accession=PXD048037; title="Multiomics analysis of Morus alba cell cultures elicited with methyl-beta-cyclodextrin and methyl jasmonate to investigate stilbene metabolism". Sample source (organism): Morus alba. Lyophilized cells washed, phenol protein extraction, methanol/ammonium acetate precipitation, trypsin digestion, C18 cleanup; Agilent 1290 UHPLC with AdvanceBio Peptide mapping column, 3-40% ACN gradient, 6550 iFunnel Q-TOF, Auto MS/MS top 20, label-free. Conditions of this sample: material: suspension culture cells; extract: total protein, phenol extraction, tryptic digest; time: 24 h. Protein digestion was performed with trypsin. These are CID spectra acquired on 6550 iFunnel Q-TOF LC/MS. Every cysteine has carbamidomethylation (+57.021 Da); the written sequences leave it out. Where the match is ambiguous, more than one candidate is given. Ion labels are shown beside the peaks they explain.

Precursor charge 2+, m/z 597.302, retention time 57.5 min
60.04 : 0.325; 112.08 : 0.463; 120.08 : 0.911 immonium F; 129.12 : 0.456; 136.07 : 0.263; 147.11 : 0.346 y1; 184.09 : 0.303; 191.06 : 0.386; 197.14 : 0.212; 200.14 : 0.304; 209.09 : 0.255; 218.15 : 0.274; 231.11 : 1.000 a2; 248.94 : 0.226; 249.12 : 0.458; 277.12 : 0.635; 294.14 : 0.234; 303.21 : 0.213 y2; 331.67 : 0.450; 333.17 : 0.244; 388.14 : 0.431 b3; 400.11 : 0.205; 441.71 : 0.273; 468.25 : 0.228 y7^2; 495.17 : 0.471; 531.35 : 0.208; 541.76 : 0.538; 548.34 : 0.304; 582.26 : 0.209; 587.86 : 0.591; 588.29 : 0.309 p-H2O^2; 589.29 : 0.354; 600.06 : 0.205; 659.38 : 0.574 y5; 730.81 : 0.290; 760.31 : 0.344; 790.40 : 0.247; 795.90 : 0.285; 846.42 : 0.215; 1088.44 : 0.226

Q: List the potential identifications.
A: [-17.0265]-QFEFENLRK (99%)

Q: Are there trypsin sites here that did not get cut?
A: The peptide has 1, after R8.

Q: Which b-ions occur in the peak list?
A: b3.